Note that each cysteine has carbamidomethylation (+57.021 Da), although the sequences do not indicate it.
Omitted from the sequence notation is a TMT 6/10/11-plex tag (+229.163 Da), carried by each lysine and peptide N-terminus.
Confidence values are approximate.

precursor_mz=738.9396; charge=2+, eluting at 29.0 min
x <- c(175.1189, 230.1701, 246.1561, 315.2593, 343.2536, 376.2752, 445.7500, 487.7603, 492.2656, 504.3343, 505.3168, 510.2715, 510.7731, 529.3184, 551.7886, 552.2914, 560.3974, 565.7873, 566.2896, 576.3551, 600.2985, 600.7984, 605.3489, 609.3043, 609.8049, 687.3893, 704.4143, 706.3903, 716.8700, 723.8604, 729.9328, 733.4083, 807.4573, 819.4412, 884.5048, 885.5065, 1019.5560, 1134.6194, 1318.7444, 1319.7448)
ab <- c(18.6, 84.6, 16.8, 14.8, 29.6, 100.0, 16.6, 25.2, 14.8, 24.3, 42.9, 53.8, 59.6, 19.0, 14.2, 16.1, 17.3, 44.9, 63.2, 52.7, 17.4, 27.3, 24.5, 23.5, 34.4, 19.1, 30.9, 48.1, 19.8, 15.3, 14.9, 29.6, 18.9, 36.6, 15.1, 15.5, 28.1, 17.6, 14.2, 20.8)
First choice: IGESTAEAIK (tentative)
Precursor neutral mass: 1475.865 Da
Identified fragments:
mz,ion
230.1701,whole tag
315.2593,a1
343.2536,b1
376.2752,y1
529.3184,b3
560.3974,y3
729.9328,parent-H2O²⁺
1134.6194,y9

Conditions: The biological material was derived from Oceanidesulfovibrio marinus. Experimental condition: run type: fraction series; strain: CS1; material: cells. The proteins were cleaved with trypsin. Fragmentation: HCD; instrument: Q Exactive Plus.